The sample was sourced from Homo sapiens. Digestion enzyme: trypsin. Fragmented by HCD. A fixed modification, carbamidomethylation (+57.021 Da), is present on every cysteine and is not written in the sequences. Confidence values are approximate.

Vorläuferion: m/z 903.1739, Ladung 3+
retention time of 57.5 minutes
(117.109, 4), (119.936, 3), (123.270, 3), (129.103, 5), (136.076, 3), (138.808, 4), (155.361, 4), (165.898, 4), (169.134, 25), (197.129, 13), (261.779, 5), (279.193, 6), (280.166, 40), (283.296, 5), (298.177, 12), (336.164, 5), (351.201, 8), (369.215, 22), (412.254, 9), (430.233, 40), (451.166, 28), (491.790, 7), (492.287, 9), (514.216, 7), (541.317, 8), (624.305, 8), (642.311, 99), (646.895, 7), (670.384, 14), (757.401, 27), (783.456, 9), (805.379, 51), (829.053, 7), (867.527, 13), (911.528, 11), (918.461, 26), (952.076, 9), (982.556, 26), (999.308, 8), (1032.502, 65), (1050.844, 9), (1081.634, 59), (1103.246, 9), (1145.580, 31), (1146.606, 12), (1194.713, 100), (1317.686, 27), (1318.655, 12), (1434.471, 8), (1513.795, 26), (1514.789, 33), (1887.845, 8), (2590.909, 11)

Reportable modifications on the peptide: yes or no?
No, nothing to report.

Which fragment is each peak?
y4 (430.233), y6 +PD (642.311), y7 +Y (805.379), y8 +L (918.461), y9 +N (1032.502), y10 +I (1145.580), y12 +TA (1317.686), y14 +PV (1513.795), y14^2 (757.401), b4 (412.254), b8 (867.527), b9 +D (982.556), b9^2 (491.790), b10 +V (1081.634), b10^2 (541.317), b11 +I (1194.713), b18^2 (952.076), y1-H2O (129.103), y6-H2O (624.305), int(PV-CO) (169.134), int(PV) (197.129), int(PVT-H2O) (280.166), int(PVT) (298.177), int(PVTA) (369.215), immonium Y (136.076), y14 iso1 (1514.789)

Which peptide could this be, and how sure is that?
- GILQLDKVDVIPVTAINLYPDGPEK (confidence 0.99)

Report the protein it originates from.
Glycoprotein integral membrane protein 1 (GINM1, Q9NU53), residues 295 to 319.

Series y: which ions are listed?
y4, y6, y7, y8, y9, y10, y12 and y14.

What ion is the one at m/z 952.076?
The peak at m/z 952.076 belongs to b18^2, i.e. the first 18 residues (GILQLDKVDVIPVTAINL), charge 2+.